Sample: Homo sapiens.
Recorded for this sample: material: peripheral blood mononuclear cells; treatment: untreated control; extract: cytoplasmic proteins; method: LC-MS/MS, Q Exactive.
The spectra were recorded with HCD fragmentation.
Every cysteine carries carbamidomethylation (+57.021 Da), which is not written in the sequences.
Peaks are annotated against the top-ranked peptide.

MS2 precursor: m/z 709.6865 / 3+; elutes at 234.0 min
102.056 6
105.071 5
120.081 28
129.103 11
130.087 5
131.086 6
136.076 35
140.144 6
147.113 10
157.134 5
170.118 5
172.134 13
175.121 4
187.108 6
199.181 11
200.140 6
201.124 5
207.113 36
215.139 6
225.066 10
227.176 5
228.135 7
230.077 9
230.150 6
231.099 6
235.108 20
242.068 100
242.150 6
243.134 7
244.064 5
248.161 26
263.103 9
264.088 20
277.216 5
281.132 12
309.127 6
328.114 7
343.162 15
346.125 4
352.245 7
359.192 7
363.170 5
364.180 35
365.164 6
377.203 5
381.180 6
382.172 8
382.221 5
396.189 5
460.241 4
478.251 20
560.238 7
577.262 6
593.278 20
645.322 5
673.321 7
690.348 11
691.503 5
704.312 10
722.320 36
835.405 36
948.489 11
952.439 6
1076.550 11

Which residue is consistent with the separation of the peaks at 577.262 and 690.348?
With a residue mass of 113.084, leucine or isoleucine (L/I) matches the gap of 113.086.

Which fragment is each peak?
147.113 = y1 +K, 248.161 = y2 +T, 377.203 = y3 +E, 478.251 = y4 +T, 593.278 = y5 +D, 722.320 = y6 +E, 835.405 = y7 +L, 948.489 = y8 +L, 1076.550 = y10 +GA, 235.108 = b2 +AY, 577.262 = b5 +LDN, 690.348 = b6 +I, 952.439 = b8 +FD, 129.103 = y1-H2O, 130.087 = y1-NH3, 230.150 = y2-H2O, 359.192 = y3-H2O, 460.241 = y4-H2O, 704.312 = y6-H2O, 560.238 = b5-NH3, 673.321 = b6-NH3, 207.113 = a2, 199.181 = int. LL-CO, 200.140 = int. NI-CO, 215.139 = int. LE-CO, 227.176 = int. LL, 228.135 = int. NI, 230.077 = int. DN, 231.099 = int. TE, 242.150 = int. GAL, 243.134 = int. LE, 263.103 = int. FD, 328.114 = int. EDT-H2O, 343.162 = int. LDN, 346.125 = int. EDT, 102.056 = imm. E, 120.081 = imm. F, 136.076 = imm. Y

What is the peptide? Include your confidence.
AYLDNIFDVGALLEDTETK
Probability: 0.99

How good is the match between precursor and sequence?
Since the calculated m/z is 709.6879, the error works out to -2.0 ppm.

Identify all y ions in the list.
y1, y2, y3, y4, y5, y6, y7, y8 and y10.